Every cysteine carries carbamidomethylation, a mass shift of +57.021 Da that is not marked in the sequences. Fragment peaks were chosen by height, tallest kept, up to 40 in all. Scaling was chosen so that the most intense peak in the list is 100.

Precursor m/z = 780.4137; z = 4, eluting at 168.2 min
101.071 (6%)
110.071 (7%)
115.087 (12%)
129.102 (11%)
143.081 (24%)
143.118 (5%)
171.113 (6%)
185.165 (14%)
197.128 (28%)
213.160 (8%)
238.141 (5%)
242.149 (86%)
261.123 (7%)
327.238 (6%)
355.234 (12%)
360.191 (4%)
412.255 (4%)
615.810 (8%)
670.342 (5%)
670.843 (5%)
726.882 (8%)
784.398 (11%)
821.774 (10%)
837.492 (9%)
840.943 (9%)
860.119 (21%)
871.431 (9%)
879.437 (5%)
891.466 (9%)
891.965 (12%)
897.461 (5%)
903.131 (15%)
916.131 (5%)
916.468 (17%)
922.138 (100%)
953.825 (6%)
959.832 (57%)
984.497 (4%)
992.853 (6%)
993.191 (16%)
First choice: AAVLGENGRVLAGQ(deam)TLDINMAGEPKPDRPK (45%); AAVLGEN(deam)GRVLAGQTLDINMAGEPKPDRPK (45%)
The fragments leave the site open.
Precursor neutral mass: 3117.626 Da
Fragment matches for the first candidate:
101.071 (6%) unassigned
110.071 (7%) unassigned
115.087 (12%) a2
129.102 (11%) y1-H2O
143.081 (24%) b2
143.118 (5%) int. AV-CO
171.113 (6%) int. AV
185.165 (14%) int. VL-CO
197.128 (28%) unassigned
213.160 (8%) int. VL
238.141 (5%) unassigned
242.149 (86%) b3
261.123 (7%) unassigned
327.238 (6%) a4
355.234 (12%) b4
360.191 (4%) unassigned
412.255 (4%) b5
615.810 (8%) unassigned
670.342 (5%) y12++
670.843 (5%) y12++ 13C
726.882 (8%) y13++
784.398 (11%) y14++
821.774 (10%) unassigned
837.492 (9%) y7
840.943 (9%) y15++
860.119 (21%) y24+++
871.431 (9%) unassigned
879.437 (5%) unassigned
891.466 (9%) y16++
891.965 (12%) y16++ 13C
897.461 (5%) unassigned
903.131 (15%) y25+++
916.131 (5%) unassigned
916.468 (17%) unassigned
922.138 (100%) y26+++
953.825 (6%) unassigned
959.832 (57%) y27+++
984.497 (4%) y18++
992.853 (6%) y28+++
993.191 (16%) y28+++ 13C

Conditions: This sample is of Homo sapiens origin. The sample: strain: K562; material: nuclei; treatment: UV crosslinking; dose: 0.4 J/cm2 UVC; extract: serial poly(A) RNA interactome capture; method: nanoLC-MS/MS Q Exactive Plus, data-dependent; fraction: strong anion exchange pH 5. Digestion enzyme: trypsin. Acquired with HCD fragmentation.